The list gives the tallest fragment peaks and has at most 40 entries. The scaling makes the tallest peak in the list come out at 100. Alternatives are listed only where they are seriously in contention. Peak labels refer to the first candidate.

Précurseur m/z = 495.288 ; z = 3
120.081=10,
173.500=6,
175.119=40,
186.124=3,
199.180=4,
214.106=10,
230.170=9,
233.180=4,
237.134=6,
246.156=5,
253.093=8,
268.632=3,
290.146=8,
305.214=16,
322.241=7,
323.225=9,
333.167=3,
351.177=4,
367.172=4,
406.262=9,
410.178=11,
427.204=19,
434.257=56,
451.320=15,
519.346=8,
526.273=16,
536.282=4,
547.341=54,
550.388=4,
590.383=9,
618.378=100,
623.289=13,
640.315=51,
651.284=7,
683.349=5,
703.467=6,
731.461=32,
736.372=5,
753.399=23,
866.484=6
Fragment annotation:
  175.12 y1 +R
  290.15 y2 +D
  427.20 y3 +H
  214.11 y3(2+)
  526.27 y4 +V
  640.32 y5 +N
  753.40 y6 +I
  866.48 y7 +L
  434.26 b1 +(tmtpro)-E
  547.34 b2 +I
  618.38 b3 +A
  731.46 b4 +L
  410.18 y3-NH3
  623.29 y5-NH3
  736.37 y6-NH3
  406.26 a1
  519.35 a2
  590.38 a3
  703.47 a4
  237.13 internal VH
  253.09 internal HD
  351.18 internal NVH
  305.21 whole tag
Call: (tmtpro)-EIALINVHDR
Reliability: 0.99
Modified residues: a TMTpro tag on the N-terminus
Chemical formula: C59[13C]7H111N17[15N]2O19
Theoretical neutral mass: 1482.8479 Da
Backbone bonds with an ion: 9 of 9
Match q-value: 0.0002
From protein: Protocadherin gamma a3 (Pcdhga3, D4ACT8)
Species: Rattus norvegicus
Order not shown by the fragments: none

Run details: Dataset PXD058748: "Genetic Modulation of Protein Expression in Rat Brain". The sample is from Rattus norvegicus. Conditions of this sample: material: whole brain. The protease used was trypsin. Fragment spectra were generated by HCD and measured on Orbitrap Fusion.